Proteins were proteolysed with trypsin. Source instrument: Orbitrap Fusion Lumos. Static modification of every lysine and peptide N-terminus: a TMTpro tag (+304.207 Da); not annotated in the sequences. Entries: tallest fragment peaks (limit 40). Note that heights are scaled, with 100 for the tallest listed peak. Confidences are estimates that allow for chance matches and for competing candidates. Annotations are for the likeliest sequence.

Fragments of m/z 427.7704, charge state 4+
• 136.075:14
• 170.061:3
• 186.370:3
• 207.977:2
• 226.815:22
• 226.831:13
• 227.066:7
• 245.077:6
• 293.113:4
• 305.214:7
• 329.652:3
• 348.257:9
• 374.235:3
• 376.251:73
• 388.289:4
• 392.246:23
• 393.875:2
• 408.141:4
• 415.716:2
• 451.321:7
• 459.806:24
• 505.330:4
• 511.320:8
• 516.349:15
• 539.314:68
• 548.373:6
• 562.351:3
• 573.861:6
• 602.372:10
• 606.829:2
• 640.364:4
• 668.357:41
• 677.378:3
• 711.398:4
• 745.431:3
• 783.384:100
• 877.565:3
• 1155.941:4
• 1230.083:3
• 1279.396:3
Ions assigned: 451.321 (y1+) | 548.373 (y2+) | 459.806 (y5++) | 516.349 (y6++) | 573.861 (y7++) | 602.372 (y8++) | 392.246 (b1+) | 505.330 (b2+) | 562.351 (b3+) | 677.378 (b4+) | 305.214 (tag ion)
Sequence: SLGDITRLPK
Confidence: very strong, 99%
PTMs: only the fixed ones
Calculated monoisotopic mass: 1707.0540 Da
Mass error: -0.9 ppm
Bond coverage: 7 of 9
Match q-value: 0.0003
Observed mass: 1707.052 Da
Residues the ladder does not order: T6-L8